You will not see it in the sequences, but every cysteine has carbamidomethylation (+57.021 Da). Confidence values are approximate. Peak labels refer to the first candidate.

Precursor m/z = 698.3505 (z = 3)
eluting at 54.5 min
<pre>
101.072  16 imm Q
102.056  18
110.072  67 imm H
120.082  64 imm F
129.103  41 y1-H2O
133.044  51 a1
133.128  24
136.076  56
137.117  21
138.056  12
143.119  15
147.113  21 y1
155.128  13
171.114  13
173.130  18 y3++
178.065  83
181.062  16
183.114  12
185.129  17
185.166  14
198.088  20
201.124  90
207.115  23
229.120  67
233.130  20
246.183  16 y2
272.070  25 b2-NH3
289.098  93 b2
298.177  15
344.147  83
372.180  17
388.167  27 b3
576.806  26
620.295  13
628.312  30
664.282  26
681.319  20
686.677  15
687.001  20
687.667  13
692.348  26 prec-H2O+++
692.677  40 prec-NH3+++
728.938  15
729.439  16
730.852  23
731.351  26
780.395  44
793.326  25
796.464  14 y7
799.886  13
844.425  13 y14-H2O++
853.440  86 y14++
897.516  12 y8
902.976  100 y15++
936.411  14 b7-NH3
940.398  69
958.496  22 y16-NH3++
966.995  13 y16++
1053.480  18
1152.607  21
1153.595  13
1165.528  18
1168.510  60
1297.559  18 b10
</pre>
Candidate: CQVFDRFQDTVSQHVVK [very high, 99%]
Formula: C91H141N27O28S; Monoisotopic mass: 2092.0160 Da; Bond coverage: 8 of 16; Organism: Homo sapiens; Precursor neutral mass: 2092.030 Da

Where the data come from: Sample origin: Homo sapiens. Conditions of this sample: extract: whole proteome; method: triplex SILAC (light/medium/heavy), basic reversed-phase fractionation, Q Exactive; silac mix: light DMSO, medium lenalidomide 1 uM, heavy lenalidomide 10 uM; fraction: 15. Digestion: trypsin. Spectra were acquired by HCD fragmentation.